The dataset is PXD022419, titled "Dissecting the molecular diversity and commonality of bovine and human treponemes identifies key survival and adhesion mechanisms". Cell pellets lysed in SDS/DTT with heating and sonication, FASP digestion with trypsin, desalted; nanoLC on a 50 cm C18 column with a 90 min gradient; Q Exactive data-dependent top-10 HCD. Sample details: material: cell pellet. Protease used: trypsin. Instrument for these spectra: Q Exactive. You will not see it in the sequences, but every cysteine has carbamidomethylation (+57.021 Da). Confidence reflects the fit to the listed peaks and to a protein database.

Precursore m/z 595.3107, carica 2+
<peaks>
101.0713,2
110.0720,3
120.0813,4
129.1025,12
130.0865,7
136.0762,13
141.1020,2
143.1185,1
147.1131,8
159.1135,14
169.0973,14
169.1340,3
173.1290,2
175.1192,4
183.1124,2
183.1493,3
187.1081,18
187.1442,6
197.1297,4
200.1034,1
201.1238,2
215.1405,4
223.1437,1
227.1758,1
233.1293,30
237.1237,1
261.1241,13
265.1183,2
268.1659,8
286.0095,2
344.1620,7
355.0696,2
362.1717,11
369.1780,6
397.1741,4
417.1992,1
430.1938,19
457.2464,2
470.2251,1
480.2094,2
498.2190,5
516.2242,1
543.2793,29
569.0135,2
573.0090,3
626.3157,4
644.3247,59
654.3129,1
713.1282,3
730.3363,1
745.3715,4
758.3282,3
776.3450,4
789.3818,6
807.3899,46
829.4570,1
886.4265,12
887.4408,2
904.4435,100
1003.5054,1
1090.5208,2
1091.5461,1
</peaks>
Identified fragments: y1-H2O at 129.1025; y1-NH3 at 130.0865; imm. Y at 136.0762; y1 at 147.1131; a2 at 159.1135; b2-H2O at 169.0973; int. VP-CO at 169.1340; b2 at 187.1081; int. TL-CO at 187.1442; int. VP at 197.1297; int. TL at 215.1405; int. PY-CO at 233.1293; int. YT-CO at 237.1237; int. PY at 261.1241; int. YT at 265.1183; b3-H2O at 268.1659; int. PYT-H2O at 344.1620; int. PYT at 362.1717; int. TLN(-nh3)G at 369.1780; int. LN(-nh3)GE at 397.1741; y4 at 430.1938; y5 at 543.2793; y6-H2O at 626.3157; y6 at 644.3247; y7-H2O at 789.3818; y7 at 807.3899; y8-H2O at 886.4265; y8 at 904.4435; y9 at 1003.5054
Likeliest peptide: VSVPYTLN(-nh3)GEK
Chance of being right: 0.70
Observed mass: 1188.607 Da